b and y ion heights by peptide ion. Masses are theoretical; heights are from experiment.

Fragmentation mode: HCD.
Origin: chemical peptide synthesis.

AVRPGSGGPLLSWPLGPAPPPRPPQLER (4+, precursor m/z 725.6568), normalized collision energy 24
[175.119, 10] y1
[327.214, 20] b3
[390.212, 20] b9^2+
[396.228, 30] y10^3+
[446.754, 30] b10^2+
[452.258, 30] y12^3+
[503.296, 70] b11^2+
[541.311, 380] y15^3+
[546.812, 70] b12^2+
[593.838, 70] y10^2+
[603.337, 70] y16^3+
[632.348, 10] y17^3+
[639.851, 140] b13^2+
[677.883, 290] y12^2+
[682.363, 20] b8
[688.378, 20] b14^2+
[706.394, 240] y13^2+
[744.920, 20] b15^2+
[762.936, 90] y14^2+
[773.430, 40] b16^2+
[811.462, 999] y15^2+
[892.500, 50] b10
[904.502, 60] y16^2+
[948.018, 80] y17^2+
[1004.560, 10] y18^2+
[1005.584, 40] b11
[1092.616, 70] b12
[1278.695, 100] b13

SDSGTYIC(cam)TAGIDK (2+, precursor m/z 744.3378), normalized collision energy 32
[147.113, 130] y1
[203.066, 480] b2
[262.140, 390] y2
[290.098, 110] b3
[347.120, 40] b4
[375.224, 80] y3
[432.245, 410] y4
[439.226, 20] y8^2+
[448.167, 90] b5
[503.282, 230] y5
[520.758, 10] y9^2+
[604.330, 340] y6
[611.231, 70] b6
[724.315, 30] b7
[764.361, 999] y7
[877.445, 769] y8
[1040.508, 529] y9
[1141.556, 140] y10
[1198.577, 140] y11
[1285.609, 90] y12

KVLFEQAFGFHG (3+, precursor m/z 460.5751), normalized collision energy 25
[209.098, 10] y4^2+
[213.098, 270] y2
[228.171, 50] b2
[282.632, 340] y5^2+
[309.186, 110] b5^2+
[318.150, 60] y6^2+
[341.255, 220] b3
[360.167, 100] y3
[373.216, 170] b6^2+
[408.734, 110] b7^2+
[417.188, 799] y4
[488.323, 330] b4
[520.235, 40] y9^2+
[564.257, 999] y5
[617.366, 410] b5
[635.294, 589] y6
[745.424, 330] b6
[763.352, 60] y7
[816.461, 240] b7
[892.395, 10] y8

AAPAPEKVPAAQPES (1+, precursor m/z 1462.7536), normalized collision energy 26
[332.145, 10] y3
[665.362, 70] b7
[699.331, 260] y7
[764.430, 999] b8
[798.399, 50] y8
[861.483, 60] b9
[926.494, 70] y9
[932.520, 70] b10
[1003.557, 180] b11
[1131.616, 549] b12
[1152.589, 190] y11
[1320.679, 220] y13
[1357.711, 80] b14

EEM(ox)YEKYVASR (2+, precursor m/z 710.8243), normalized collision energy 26
[175.119, 138] y1
[259.092, 138] b2
[262.151, 172] y2
[333.188, 344] y3
[406.128, 276] b3
[432.257, 310] y4
[569.191, 69] b4
[581.782, 999] y9^2+
[595.320, 758] y5
[646.303, 517] y10^2+
[698.234, 138] b5
[723.415, 758] y6
[852.457, 517] y7
[989.392, 103] b7
[1015.521, 448] y8
[1088.460, 34] b8
[1162.556, 103] y9

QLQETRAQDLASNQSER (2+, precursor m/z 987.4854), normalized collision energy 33
[175.119, 280] y1
[242.150, 30] b2
[304.162, 20] y2
[370.208, 20] b3
[391.194, 50] y3
[519.252, 30] y4
[633.295, 30] y5
[720.327, 110] y6
[738.363, 450] y13^2+
[756.400, 60] b6
[791.364, 120] y7
[802.885, 20] y14^2+
[827.437, 20] b7
[866.914, 20] y15^2+
[904.448, 999] y8
[923.456, 30] y16^2+
[955.496, 20] b8
[1019.475, 100] y9
[1070.522, 829] b9
[1147.534, 90] y10
[1183.607, 40] b10
[1218.571, 130] y11
[1254.644, 60] b11

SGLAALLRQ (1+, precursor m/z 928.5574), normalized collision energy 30
[147.076, 170] y1
[303.178, 200] y2
[329.182, 210] b4
[400.219, 819] b5
[416.262, 200] y3
[513.303, 989] b6
[529.346, 200] y4
[600.383, 150] y5
[626.387, 260] b7
[782.488, 999] b8

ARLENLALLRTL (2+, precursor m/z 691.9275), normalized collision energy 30
[132.102, 200] y1
[228.146, 200] b2
[233.150, 200] y2
[389.251, 125] y3
[470.272, 275] b4
[502.335, 150] y4
[575.856, 999] b10^2+
[584.315, 100] b5
[615.419, 150] y5
[626.380, 275] b11^2+
[656.409, 75] y11^2+
[686.456, 300] y6
[697.399, 75] b6
[768.436, 250] b7
[799.540, 150] y7
[881.520, 375] b8
[913.583, 375] y8
[994.604, 175] b9
[1042.625, 200] y9
[1155.710, 400] y10

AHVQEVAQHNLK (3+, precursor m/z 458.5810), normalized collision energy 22
[147.113, 80] y1
[209.103, 609] b2
[256.153, 40] y4^2+
[260.197, 20] y2
[283.140, 60] b5^2+
[308.172, 150] b3
[320.182, 40] y5^2+
[332.674, 100] b6^2+
[355.701, 170] y6^2+
[368.193, 80] b7^2+
[374.240, 60] y3
[405.235, 200] y7^2+
[432.222, 10] b8^2+
[436.230, 60] b4
[469.756, 50] y8^2+
[500.752, 50] b9^2+
[511.299, 210] y4
[533.786, 190] y9^2+
[557.773, 120] b10^2+
[565.273, 400] b5
[583.320, 999] y10^2+
[614.315, 120] b11^2+
[639.357, 160] y5
[651.849, 30] y11^2+
[664.341, 150] b6
[710.394, 240] y6
[735.378, 60] b7
[809.463, 30] y7
[863.437, 20] b8
[938.505, 30] y8

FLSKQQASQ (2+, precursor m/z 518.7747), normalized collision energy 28
[147.076, 390] y1
[234.108, 400] y2
[261.160, 270] b2
[305.146, 50] y3
[348.192, 30] b3
[366.706, 20] b6^2+
[402.224, 50] b7^2+
[433.204, 40] y4
[445.241, 50] y8^2+
[561.263, 30] y5
[604.345, 50] b5
[689.358, 80] y6
[732.404, 100] b6
[776.390, 999] y7
[803.441, 190] b7
[889.474, 110] y8
[890.473, 190] b8

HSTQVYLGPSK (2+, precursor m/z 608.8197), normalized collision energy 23
[147.113, 60] y1
[225.098, 819] b2
[331.198, 180] y3
[388.219, 340] y4
[454.204, 70] b4
[501.303, 100] y5
[553.273, 60] b5
[664.366, 190] y6
[716.336, 70] b6
[763.435, 100] y7
[829.420, 210] b7
[886.442, 100] b8
[891.493, 70] y8
[992.541, 969] y9
[1070.526, 100] b10
[1079.573, 999] y10